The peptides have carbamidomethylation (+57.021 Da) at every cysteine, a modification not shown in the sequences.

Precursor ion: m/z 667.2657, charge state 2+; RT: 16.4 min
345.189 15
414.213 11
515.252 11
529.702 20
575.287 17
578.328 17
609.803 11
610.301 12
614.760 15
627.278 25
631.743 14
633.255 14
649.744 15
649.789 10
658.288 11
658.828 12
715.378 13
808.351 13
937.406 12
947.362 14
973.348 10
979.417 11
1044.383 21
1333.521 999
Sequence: AWEY[Phospho]EERDR (good, 90%)
Mods: phosphorylation on Y4
Calculated mass: 1332.5136 Da
Explained intensity: 82%
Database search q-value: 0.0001
Residues the ladder does not order: W2-E3, Y4-E5, E6-R7, D8-R9
Identified fragments: 529.702 is y7-H2O++, 575.287 is y4, 631.743 is y8++, 947.362 is y6, 1044.383 is b7, 1333.521 is prec

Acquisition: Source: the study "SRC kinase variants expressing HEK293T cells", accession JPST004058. This one is from Homo sapiens. Sample conditions: strain: HEK293T; material: cell lysate; extract: TiO2 phosphopeptide enrichment. Proteins were digested with trypsin.